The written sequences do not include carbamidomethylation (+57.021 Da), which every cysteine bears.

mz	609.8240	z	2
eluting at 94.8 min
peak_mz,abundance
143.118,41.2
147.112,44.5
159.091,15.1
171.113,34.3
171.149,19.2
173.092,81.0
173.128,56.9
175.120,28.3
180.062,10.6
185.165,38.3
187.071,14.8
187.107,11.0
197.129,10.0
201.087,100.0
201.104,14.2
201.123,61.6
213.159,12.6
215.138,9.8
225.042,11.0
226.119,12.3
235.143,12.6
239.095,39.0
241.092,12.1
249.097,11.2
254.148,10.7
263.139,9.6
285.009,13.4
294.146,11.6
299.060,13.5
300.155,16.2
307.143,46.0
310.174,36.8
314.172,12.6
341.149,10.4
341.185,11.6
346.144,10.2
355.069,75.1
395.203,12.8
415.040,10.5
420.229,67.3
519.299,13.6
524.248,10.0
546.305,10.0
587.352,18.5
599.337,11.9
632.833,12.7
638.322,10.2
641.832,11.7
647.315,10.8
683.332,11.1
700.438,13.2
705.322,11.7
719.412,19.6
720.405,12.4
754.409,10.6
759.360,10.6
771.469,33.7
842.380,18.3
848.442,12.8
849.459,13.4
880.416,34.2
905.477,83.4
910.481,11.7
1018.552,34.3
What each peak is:
147.112 y1
307.143 y2
420.229 y3
519.299 y4
719.412 y6
848.442 y7
905.477 y8
1018.552 y9
201.087 b2
314.172 b3
173.092 a2
300.155 int. ELG
Candidate: AELGESLVLCK
Confidence: secure
Modified residues: only the fixed ones
Elemental formula: C52H91N13O18S
Calculated mass: 1217.6326 Da
Backbone bonds with an ion: 8 of 10
Taxon: Bdellovibrio bacteriovorus
Stretches of unproven order: A1-E2, S6-L7

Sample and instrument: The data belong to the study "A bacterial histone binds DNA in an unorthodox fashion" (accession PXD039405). Sample details: organism: Bdellovibrio bacteriovorus; material: cells; extract: whole cell extract; method: Q Exactive, HCD, 120 min gradient. For digestion, trypsin was used. Fragmentation mode: HCD.